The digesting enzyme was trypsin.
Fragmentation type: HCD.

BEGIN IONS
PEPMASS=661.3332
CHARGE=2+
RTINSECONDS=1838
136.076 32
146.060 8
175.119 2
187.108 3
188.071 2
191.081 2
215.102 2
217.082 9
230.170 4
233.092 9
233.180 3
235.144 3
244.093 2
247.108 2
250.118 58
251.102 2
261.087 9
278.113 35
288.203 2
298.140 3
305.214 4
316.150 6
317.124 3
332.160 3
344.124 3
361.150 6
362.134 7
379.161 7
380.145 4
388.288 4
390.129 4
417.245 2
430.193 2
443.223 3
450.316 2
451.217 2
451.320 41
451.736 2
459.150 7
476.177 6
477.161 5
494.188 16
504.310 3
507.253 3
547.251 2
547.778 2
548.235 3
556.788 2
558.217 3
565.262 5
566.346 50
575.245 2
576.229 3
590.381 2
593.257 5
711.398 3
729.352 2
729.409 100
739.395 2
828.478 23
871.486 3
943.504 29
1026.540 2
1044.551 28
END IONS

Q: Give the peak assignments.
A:
m/z 451.320: y1
m/z 566.346: y2
m/z 729.409: y3
m/z 828.478: y4
m/z 943.504: y5
m/z 1044.551: y6
m/z 278.113: b2
m/z 379.161: b3
m/z 494.188: b4
m/z 593.257: b5
m/z 711.398: y3-H2O
m/z 1026.540: y6-H2O
m/z 261.087: b2-NH3
m/z 361.150: b3-H2O
m/z 362.134: b3-NH3
m/z 476.177: b4-H2O
m/z 477.161: b4-NH3
m/z 575.245: b5-H2O
m/z 576.229: b5-NH3
m/z 250.118: a2
m/z 565.262: a5
m/z 187.108: int. DV-CO
m/z 215.102: int. DV
m/z 217.082: int. TD
m/z 298.140: int. TDV-H2O
m/z 316.150: int. TDV
m/z 380.145: int. YTD
m/z 136.076: immonium Y
m/z 305.214: whole tag

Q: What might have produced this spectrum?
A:
1. NYTDVYDK[+304.2071]: 99%